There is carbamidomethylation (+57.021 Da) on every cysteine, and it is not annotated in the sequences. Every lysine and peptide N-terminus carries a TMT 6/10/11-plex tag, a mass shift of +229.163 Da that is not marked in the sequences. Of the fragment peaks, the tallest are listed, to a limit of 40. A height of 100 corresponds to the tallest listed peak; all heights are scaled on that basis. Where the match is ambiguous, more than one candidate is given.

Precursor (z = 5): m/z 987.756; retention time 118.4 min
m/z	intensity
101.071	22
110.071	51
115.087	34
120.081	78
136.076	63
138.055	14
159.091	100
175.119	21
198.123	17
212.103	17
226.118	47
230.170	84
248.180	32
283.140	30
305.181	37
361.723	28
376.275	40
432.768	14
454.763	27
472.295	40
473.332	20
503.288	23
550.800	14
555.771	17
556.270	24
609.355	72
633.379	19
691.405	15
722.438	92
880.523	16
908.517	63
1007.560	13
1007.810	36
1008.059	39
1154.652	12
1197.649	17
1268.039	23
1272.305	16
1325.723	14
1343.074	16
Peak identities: y1 +R 175.119; y10 1197.649; y11 +Q 1325.723; y29^3 1268.039; y31^3 +PQ 1343.074; b2 +IE 472.295; b3 +H 609.355; b3^2 305.181; b4 +L 722.438; b4^2 361.723; b5 +W 908.517; b5^2 454.763; b6^2 +P 503.288; a5 880.523; int. PQ-28 198.123; int. PQ 226.118; int. PQG 283.140; imm Q 101.071; imm H 110.071; imm F 120.081; imm Y 136.076; imm W 159.091; tag ion 230.170
Interpretation: IEHLWPQGPSTVDAAFLWDKKLYLIQGTQVYIFLTR
Assignment confidence: probable, 90%
Chemical formula: C227[13C]12H364N51[15N]3O58; Calculated monoisotopic mass: 4933.7507 Da; Share of listed intensity explained: 72%; Backbone bonds with an ion: 9 of 35; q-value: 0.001; Neutral mass: 4933.744 Da; Residues whose order the peaks leave open: I1-E2, G8-I25, G27-T35

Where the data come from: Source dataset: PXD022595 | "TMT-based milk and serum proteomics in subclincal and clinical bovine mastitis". The sample is from Bos taurus. Naturally occurring bovine mastitis was studied by quantifying milk and serum proteome changes in healthy cows, cows with subclinical mastitis and cows with clinical mastitis. Samples from individual cows were TMT sixplex labelled together with a pooled internal standard and analysed by shotgun LC-MS/MS; these runs are the serum sets. Recorded for this sample: material: serum. The peptides result from digestion with trypsin. Spectrometer: Q Exactive.